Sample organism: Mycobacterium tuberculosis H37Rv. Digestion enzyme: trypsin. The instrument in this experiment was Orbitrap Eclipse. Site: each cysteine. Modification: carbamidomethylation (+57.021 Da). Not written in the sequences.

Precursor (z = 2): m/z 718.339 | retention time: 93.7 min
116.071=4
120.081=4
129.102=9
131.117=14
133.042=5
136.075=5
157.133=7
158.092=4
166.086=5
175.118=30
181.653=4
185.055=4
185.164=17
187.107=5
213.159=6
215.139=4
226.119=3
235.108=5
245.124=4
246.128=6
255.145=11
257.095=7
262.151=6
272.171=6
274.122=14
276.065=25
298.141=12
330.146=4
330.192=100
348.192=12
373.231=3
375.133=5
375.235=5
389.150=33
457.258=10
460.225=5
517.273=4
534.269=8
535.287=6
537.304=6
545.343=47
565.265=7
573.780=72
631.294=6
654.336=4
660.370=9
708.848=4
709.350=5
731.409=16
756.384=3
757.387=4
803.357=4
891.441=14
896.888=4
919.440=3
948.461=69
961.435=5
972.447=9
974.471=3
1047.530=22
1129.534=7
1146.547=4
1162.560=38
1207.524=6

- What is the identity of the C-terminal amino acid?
  It is arginine (R).

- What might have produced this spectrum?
  LCDVGCADGLLSR
Est. probability: 0.99

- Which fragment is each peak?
  133.042: imm. C(cam), 158.092: y1-NH3, 175.118: y1, 245.124: y2-NH3, 246.128: a2, 262.151: y2, 274.122: b2, 375.133: internal CDV, 375.235: y3, 389.150: b3, 545.343: y5, 660.370: y6, 731.409: y7, 891.441: y8, 948.461: y9, 1047.530: y10, 1162.560: y11

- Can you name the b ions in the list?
  b2 and b3.

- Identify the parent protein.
  Probable methyltransferase/methylase (Rv0567, O53764), residues 175 to 187.